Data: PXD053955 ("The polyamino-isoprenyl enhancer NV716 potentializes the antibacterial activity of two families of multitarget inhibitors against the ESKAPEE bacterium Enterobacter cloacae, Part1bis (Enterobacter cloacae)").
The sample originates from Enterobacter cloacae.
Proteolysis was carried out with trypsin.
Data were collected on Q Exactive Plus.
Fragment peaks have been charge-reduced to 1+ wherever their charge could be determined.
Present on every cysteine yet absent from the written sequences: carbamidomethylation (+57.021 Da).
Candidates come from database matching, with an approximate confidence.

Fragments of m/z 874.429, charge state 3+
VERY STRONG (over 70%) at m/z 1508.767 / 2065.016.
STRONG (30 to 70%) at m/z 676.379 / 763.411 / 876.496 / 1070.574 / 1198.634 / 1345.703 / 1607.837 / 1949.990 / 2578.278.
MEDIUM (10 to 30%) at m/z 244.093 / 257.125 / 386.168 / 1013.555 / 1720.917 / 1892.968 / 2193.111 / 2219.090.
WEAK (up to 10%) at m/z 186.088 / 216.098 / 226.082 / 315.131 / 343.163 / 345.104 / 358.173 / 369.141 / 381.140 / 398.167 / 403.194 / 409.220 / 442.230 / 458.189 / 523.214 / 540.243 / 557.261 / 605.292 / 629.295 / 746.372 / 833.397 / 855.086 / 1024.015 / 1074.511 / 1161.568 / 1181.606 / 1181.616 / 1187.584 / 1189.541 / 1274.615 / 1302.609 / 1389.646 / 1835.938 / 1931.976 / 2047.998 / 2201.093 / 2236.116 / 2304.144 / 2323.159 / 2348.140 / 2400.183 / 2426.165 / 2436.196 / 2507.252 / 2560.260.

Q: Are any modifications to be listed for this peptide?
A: Yes, report carbamylation on K5.

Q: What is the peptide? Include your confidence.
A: AANEK(carb)DGGDLVYFQGHISPGIYAR 0.90

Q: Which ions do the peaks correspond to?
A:
- 409.22: y3
- 676.38: y6
- 763.41: y7
- 876.50: y8
- 1013.56: y9
- 1070.57: y10
- 1198.63: y11
- 1345.70: y12
- 1508.77: y13
- 1607.84: y14
- 1720.92: y15
- 1835.94: y16
- 1892.97: y17
- 1949.99: y18
- 2065.02: y19
- 2236.12: y20
- 257.13: b3
- 386.17: b4
- 1181.61: y11-NH3
- 1931.98: y18-H2O
- 2048.00: y19-NH3
- 1024.02: y19-H2O²⁺
- 2219.09: y20-NH3
- 2348.14: y21-NH3
- 369.14: b4-NH3
- 540.24: b5-NH3
- 358.17: a4
- 186.09: int. AN
- 216.10: int. NE-CO
- 226.08: int. NE-H2O
- 244.09: int. NE
- 315.13: int. ANE
- 343.16: int. GGDL
- 345.10: int. DGGD